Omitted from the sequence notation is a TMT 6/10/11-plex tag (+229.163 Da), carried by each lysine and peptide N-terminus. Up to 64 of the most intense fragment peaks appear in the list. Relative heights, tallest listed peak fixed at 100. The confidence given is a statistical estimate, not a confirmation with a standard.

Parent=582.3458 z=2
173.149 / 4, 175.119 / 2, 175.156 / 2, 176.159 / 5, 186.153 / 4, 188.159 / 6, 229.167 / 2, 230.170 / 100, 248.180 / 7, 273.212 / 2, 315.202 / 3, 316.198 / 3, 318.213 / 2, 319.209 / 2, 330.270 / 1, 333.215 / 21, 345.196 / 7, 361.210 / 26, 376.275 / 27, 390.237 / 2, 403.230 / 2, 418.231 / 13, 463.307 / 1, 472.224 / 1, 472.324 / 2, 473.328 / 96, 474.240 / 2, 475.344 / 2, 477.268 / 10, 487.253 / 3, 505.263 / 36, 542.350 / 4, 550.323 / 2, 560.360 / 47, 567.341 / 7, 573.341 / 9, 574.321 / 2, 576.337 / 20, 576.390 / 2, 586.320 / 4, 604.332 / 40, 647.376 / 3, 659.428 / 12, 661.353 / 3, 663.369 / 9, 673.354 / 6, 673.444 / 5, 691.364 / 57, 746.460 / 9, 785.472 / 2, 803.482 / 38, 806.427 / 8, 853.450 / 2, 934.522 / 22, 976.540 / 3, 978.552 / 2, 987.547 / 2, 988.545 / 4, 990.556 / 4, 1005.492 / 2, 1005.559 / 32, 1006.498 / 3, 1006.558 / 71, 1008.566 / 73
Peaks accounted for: 376.275 is y1 +K, 473.328 is y2 +P, 560.360 is y3 +S, 659.428 is y4 +V, 746.460 is y5 +S, 803.482 is y6 +G, 361.210 is b1 +M, 418.231 is b2 +G, 505.263 is b3 +S, 604.332 is b4 +V, 691.364 is b5 +S, 542.350 is y3-H2O, 785.472 is y6-H2O, 487.253 is b3-H2O, 586.320 is b4-H2O, 673.354 is b5-H2O, 333.215 is a1, 390.237 is a2, 477.268 is a3, 576.337 is a4, 663.369 is a5, 573.341 is precursor-H2O²⁺, 230.170 is cleaved tag
What it could be:
1) MGSVSPK	99%
Modified residues: only the fixed ones
Formula: C45[13C]8H92N10[15N]2O14S
Bond coverage: 6 of 6
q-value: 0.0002
Species: Drosophila melanogaster

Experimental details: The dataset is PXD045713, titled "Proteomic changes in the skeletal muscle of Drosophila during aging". Organism(s): Drosophila melanogaster. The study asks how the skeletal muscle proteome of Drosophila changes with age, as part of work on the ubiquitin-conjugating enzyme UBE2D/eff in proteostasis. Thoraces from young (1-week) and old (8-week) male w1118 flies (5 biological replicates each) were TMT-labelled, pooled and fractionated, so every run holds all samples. Digestion was done with trypsin. Spectra from Orbitrap Fusion, fragmentation method HCD.